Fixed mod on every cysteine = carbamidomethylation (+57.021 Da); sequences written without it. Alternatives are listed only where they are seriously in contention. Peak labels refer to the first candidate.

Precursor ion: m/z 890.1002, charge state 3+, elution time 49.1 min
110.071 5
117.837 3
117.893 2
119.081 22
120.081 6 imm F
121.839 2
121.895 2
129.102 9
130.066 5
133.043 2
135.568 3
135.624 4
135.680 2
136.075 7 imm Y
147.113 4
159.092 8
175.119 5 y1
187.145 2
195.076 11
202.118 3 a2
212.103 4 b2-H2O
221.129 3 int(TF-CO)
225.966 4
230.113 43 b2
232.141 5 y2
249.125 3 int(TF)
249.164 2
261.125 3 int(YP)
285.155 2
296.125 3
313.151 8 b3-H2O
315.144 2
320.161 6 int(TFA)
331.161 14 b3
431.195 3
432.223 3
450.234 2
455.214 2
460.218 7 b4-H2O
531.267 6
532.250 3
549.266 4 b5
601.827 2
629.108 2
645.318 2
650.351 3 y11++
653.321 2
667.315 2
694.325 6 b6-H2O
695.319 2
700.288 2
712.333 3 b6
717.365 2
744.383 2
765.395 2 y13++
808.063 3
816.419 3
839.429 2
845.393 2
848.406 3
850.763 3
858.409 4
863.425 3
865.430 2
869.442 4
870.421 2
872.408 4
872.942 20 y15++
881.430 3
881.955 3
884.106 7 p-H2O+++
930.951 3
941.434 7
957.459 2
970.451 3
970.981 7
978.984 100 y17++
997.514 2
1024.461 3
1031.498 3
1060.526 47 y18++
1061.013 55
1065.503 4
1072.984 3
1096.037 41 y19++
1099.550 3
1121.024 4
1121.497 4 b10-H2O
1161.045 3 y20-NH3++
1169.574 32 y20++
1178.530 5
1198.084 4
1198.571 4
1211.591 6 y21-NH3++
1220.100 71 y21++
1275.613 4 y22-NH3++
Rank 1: TQTFAYPDNTTEREEILQGLEGR (90%)
Modified residues: none
Elemental formula: C114H178N32O42
Monoisotopic mass: 2667.2776 Da
Explained intensity: 62%
Bond coverage: 10 of 22

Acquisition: The sample is from Scophthalmus maximus. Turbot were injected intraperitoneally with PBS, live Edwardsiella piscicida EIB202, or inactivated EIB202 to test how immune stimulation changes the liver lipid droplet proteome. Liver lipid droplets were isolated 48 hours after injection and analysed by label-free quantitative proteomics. The proteins underwent trypsin digestion. Mass spectrometer: Q Exactive HF. Fragmentation method: HCD.